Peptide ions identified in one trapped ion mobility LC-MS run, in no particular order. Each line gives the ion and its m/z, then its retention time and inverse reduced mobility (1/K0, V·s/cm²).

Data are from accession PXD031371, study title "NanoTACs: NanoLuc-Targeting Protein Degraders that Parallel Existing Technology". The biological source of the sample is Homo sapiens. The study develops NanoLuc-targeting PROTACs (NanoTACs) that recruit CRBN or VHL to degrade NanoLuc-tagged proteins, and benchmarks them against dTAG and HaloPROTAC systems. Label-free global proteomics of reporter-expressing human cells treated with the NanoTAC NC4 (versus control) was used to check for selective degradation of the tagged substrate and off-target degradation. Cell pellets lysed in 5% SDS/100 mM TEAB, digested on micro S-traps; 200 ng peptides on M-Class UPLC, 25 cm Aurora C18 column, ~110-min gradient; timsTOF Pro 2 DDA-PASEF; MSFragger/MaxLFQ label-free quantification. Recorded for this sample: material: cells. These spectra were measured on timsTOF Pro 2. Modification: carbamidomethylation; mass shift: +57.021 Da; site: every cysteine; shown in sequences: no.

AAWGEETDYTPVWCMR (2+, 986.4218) RT 94.9 min; 1/K0 = 1.103
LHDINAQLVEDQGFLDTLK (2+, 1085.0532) RT 95.4 min; 1/K0 = 1.203
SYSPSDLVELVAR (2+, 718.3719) RT 97.6 min; 1/K0 = 0.972
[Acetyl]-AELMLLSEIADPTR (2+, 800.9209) RT 118.5 min; 1/K0 = 1.053
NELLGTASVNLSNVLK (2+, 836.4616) RT 96.5 min; 1/K0 = 1.073
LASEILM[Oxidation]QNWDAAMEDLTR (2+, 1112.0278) RT 108.3 min; 1/K0 = 1.204
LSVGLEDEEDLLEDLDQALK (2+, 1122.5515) RT 115.2 min; 1/K0 = 1.203
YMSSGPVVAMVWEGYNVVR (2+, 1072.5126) RT 107.0 min; 1/K0 = 1.179
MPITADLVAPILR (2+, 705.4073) RT 100.5 min; 1/K0 = 0.959
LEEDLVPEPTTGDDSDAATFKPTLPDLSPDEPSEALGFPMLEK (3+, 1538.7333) RT 110.1 min; 1/K0 = 1.225
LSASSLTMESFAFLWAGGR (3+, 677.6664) RT 113.3 min; 1/K0 = 0.915
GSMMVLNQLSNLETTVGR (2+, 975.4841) RT 101.5 min; 1/K0 = 1.116
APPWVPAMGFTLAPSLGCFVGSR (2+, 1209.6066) RT 113.0 min; 1/K0 = 1.258
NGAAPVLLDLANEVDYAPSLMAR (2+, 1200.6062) RT 111.6 min; 1/K0 = 1.271
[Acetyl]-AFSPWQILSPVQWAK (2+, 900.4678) RT 118.6 min; 1/K0 = 1.092
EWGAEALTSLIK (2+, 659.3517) RT 99.3 min; 1/K0 = 0.925
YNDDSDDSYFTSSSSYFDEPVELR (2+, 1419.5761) RT 99.0 min; 1/K0 = 1.322
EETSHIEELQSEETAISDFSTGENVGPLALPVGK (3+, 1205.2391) RT 103.5 min; 1/K0 = 1.151
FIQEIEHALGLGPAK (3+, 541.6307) RT 96.9 min; 1/K0 = 0.813
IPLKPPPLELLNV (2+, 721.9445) RT 104.2 min; 1/K0 = 0.985
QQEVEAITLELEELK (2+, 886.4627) RT 101.5 min; 1/K0 = 1.087
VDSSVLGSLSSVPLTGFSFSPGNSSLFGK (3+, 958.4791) RT 113.2 min; 1/K0 = 0.998
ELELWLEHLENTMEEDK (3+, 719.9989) RT 105.1 min; 1/K0 = 0.852
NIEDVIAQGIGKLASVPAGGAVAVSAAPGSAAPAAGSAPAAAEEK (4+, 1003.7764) RT 109.4 min; 1/K0 = 1.239
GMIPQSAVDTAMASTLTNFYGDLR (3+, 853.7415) RT 111.2 min; 1/K0 = 1.060
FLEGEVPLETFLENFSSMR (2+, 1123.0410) RT 117.7 min; 1/K0 = 1.198
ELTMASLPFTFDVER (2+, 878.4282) RT 107.0 min; 1/K0 = 1.079
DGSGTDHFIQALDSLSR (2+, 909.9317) RT 93.9 min; 1/K0 = 1.074
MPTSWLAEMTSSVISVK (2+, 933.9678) RT 109.9 min; 1/K0 = 1.126
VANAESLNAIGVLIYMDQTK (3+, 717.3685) RT 107.4 min; 1/K0 = 0.953
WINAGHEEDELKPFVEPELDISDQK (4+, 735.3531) RT 94.1 min; 1/K0 = 0.961
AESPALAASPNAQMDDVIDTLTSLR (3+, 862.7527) RT 110.7 min; 1/K0 = 0.980
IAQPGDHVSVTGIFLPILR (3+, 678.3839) RT 102.2 min; 1/K0 = 0.838
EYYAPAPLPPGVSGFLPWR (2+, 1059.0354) RT 109.2 min; 1/K0 = 1.162
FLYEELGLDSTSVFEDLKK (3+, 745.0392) RT 104.5 min; 1/K0 = 0.969
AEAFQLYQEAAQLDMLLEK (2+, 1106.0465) RT 112.0 min; 1/K0 = 1.230
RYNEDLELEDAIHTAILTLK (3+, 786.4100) RT 105.4 min; 1/K0 = 1.011
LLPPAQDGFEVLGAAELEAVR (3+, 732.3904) RT 107.8 min; 1/K0 = 0.980
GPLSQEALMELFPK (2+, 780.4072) RT 103.4 min; 1/K0 = 1.018
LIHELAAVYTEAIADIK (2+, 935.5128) RT 103.7 min; 1/K0 = 1.129
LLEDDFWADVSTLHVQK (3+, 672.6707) RT 100.6 min; 1/K0 = 0.922
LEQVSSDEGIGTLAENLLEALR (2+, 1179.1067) RT 117.0 min; 1/K0 = 1.239
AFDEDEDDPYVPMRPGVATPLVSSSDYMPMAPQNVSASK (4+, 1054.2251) RT 100.3 min; 1/K0 = 0.979
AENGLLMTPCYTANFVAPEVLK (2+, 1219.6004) RT 104.3 min; 1/K0 = 1.280
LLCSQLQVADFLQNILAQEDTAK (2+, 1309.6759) RT 114.5 min; 1/K0 = 1.351
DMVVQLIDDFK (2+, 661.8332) RT 107.4 min; 1/K0 = 0.948
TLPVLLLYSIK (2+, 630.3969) RT 105.9 min; 1/K0 = 0.939
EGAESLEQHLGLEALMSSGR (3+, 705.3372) RT 94.5 min; 1/K0 = 0.860
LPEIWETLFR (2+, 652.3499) RT 108.5 min; 1/K0 = 0.927
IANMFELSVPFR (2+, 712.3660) RT 102.0 min; 1/K0 = 0.947
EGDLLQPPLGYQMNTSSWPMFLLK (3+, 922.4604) RT 115.1 min; 1/K0 = 0.996
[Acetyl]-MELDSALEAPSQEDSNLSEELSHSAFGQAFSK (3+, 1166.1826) RT 111.0 min; 1/K0 = 1.129
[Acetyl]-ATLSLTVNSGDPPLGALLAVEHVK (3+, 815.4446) RT 111.0 min; 1/K0 = 1.074
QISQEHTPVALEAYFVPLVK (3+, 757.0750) RT 100.0 min; 1/K0 = 0.932
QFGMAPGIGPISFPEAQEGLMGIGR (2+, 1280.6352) RT 109.6 min; 1/K0 = 1.297
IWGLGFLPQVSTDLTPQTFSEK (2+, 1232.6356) RT 112.0 min; 1/K0 = 1.233
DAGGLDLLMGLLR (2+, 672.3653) RT 115.8 min; 1/K0 = 0.939
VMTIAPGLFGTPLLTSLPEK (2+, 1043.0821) RT 110.0 min; 1/K0 = 1.247
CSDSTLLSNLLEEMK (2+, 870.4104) RT 108.3 min; 1/K0 = 1.090
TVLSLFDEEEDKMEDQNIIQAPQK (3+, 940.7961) RT 98.1 min; 1/K0 = 1.108
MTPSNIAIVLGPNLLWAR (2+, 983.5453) RT 110.3 min; 1/K0 = 1.137
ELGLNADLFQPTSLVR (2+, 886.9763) RT 102.5 min; 1/K0 = 1.059
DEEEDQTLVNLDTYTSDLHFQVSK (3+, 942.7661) RT 101.2 min; 1/K0 = 0.998
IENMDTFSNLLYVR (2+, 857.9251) RT 99.8 min; 1/K0 = 1.091